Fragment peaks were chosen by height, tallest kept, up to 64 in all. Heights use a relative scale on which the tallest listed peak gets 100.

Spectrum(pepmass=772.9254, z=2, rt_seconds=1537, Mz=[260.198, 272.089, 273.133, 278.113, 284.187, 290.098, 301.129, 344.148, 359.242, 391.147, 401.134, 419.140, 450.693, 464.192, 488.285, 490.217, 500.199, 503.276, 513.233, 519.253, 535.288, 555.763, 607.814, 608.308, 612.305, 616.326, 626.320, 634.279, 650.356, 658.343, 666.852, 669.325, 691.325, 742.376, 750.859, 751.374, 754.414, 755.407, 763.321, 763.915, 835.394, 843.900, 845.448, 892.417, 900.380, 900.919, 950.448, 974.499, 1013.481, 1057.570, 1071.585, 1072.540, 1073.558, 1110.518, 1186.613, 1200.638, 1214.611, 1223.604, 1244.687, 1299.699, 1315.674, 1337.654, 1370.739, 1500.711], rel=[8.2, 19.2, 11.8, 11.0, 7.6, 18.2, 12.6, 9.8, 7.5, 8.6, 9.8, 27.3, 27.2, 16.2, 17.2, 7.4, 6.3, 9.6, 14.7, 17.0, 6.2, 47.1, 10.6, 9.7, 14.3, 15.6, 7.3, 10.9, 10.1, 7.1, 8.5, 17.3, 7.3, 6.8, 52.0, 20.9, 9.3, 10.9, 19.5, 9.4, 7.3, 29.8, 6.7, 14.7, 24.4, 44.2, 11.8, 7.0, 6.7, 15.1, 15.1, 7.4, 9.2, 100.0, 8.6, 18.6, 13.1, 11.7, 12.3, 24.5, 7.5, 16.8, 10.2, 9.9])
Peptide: VITPEFVRDEIAR
Match confidence: almost certain, 99%
Modified residues: none | Chemical formula: C69H113N19O21 | Theoretical neutral mass: 1543.8358 Da | Share of listed intensity explained: 17% | Species: Myxococcus xanthus | Precursor neutral mass: 1543.836 Da | Order not shown by the fragments: V1-I2, P4-E5, F6-D9
Assignments: y3 359.242 | y4 488.285 | y8²⁺ 503.276 | y10-NH3²⁺ 607.814 | y10²⁺ 616.326 | b11²⁺ 650.356 | y11-NH3²⁺ 658.343 | y11²⁺ 666.852 | parent-H2O²⁺ 763.915 | b9 1057.570 | b10 1186.613 | y10-NH3 1214.611 | b11 1299.699 | y11-NH3 1315.674 | b12 1370.739
Likely co-fragmented peptide: SSDEVNWYNLPIHEDGSEAR [z=3] - b3 290.098 | b4 419.140 | y5 519.253 | y6 634.279 | y7 763.321 | y8 900.380 | y10 1110.518 | y11 1223.604 | y12 1337.654 | y13 1500.711

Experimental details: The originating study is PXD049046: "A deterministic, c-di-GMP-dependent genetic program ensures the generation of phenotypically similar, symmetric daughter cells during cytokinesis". The analysed material came from Myxococcus xanthus. Recorded for this sample: material: cells; treatment: biotin 100 µM and cephalexin 35 µg/ml; time: 4 h; medium: 1% CTT liquid medium; extract: streptavidin enrichment of biotinylated proteins, on-bead tryptic digest. The digestion used trypsin. Precursors were fragmented using HCD; instrument: Orbitrap Exploris 480.